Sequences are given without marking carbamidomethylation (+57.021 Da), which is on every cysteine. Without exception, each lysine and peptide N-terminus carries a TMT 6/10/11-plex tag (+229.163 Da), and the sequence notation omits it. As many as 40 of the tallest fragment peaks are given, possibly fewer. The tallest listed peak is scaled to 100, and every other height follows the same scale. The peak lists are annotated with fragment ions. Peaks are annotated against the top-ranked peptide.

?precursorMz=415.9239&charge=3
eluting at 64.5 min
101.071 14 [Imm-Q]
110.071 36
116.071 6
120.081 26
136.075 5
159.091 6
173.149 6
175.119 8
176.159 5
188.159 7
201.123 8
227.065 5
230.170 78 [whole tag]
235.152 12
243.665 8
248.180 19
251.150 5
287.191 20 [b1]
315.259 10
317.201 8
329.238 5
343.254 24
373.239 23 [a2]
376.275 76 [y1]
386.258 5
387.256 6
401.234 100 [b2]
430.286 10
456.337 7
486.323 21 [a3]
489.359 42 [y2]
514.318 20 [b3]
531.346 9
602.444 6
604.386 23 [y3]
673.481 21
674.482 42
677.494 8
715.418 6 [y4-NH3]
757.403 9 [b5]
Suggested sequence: GNIQDLK
Probability correct: 99%
PTMs: only the fixed ones; Monoisotopic mass: 1244.7494 Da; Bonds covered: 6 of 6; Precursor neutral mass: 1244.750 Da; Termini: one end was not made by the enzyme

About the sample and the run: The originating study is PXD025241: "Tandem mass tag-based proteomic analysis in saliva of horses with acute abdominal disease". In terms of species, the sample is from Equus caballus. Sample conditions: material: saliva; mixed conditions: acute abdominal disease and healthy horses with pooled internal standard. Peptides were produced with trypsin as the protease. Spectra were acquired on Q Exactive Plus.